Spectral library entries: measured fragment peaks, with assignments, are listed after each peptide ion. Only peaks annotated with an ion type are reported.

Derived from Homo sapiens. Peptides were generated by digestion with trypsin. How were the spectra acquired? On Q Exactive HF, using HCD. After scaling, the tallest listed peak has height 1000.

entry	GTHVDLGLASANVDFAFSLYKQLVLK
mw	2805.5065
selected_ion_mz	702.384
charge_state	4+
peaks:
120.080 <506> (immonium F)
129.102 <455> (y1-H2O+)
131.081 <182> (a2+)
147.112 <273> (y1+)
159.076 <213> (b2+)
230.113 <182> (internal ASA)
260.196 <375> (y2+)
296.135 <158> (b3+)
334.137 <171> (internal DFA)
510.227 <166> (b5+)
623.314 <188> (b6+)
680.333 <1000> (b7+)
728.498 <170> (y6+)
728.928 <325> (y12++)
786.443 <515> (y13++)
793.415 <796> (b8+)
835.969 <178> (y14++)
836.475 <258> (y14++ M+1)
864.453 <360> (b9+)
891.563 <250> (y7+)
892.996 <283> (y15++)
893.500 <362> (y15++ M+1)
933.471 <196> (b10-H2O+)
1091.675 <419> (y9+)
1238.744 <324> (y10+)
1309.784 <227> (y11+)
Est. probability: 0.99

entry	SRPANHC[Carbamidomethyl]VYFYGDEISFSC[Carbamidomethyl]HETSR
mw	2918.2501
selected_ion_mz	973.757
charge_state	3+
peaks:
120.080 <78> (immonium F)
136.075 <132> (immonium Y)
175.118 <67> (y1+)
227.113 <162> (b2-NH3+)
244.139 <152> (b2+)
262.150 <67> (y2+)
283.142 <88> (internal YF-CO)
311.137 <74> (internal YF)
332.168 <66> (b6++)
336.117 <62> (internal YGD)
363.196 <186> (y3+)
412.182 <464> (b7++)
438.682 <78> (y7++)
461.717 <607> (b8++)
465.158 <61> (internal YGDE)
492.239 <158> (y4+)
512.217 <89> (y8++)
526.272 <108> (b5+)
543.248 <737> (b9++)
555.732 <193> (y9++)
612.279 <91> (y10++)
616.782 <448> (b10++)
629.297 <173> (y5+)
663.329 <188> (b6+)
676.794 <55> (y11++)
698.313 <182> (b11++)
726.824 <79> (b12++)
784.337 <371> (b13++)
789.326 <184> (y6+)
823.358 <85> (b7+)
844.351 <62> (y14++)
848.858 <513> (b14++)
876.358 <468> (y7+)
894.431 <113> (a8+)
905.400 <109> (b15++)
922.426 <247> (b8+)
939.911 <98> (b16-H2O++)
948.917 <50> (b16++)
968.084 <96> (precursor-NH3+++)
1023.426 <356> (y8+)
1085.488 <243> (b9+)
1092.450 <55> (y9-H2O+)
1110.457 <1000> (y9+)
1204.558 <73> (a10+)
1223.542 <268> (y10+)
1232.560 <172> (b10+)
1352.582 <135> (y11+)
1395.624 <56> (b11+)
1467.608 <101> (y12+)
1524.632 <318> (y13+)
1567.669 <88> (b13+)
1687.696 <174> (y14+)
1696.716 <65> (b14+)
1834.767 <82> (y15+)
Est. probability: 0.99